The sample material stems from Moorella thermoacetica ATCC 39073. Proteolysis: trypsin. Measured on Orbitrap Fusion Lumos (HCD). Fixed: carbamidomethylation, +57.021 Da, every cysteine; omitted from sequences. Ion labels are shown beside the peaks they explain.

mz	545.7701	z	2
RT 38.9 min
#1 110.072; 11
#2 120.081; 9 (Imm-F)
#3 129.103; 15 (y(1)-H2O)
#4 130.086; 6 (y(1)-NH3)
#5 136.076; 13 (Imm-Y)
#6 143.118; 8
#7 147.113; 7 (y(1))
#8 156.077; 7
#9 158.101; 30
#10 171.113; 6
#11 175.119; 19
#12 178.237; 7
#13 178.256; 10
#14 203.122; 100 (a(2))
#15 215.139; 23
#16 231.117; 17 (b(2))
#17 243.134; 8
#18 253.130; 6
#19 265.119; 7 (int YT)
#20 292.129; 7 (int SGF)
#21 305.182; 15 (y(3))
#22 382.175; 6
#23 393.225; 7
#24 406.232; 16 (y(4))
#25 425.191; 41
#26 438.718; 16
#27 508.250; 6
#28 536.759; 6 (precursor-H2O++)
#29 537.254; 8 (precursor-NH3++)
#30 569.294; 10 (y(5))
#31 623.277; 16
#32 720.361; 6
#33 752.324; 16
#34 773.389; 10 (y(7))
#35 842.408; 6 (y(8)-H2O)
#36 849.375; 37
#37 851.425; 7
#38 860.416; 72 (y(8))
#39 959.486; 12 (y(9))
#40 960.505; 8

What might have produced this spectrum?
MVSGFYTTGK
Posterior probability: 0.90

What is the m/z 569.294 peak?
The peak at m/z 569.294 belongs to y(5), i.e. the last 5 residues (YTTGK), charge 1+.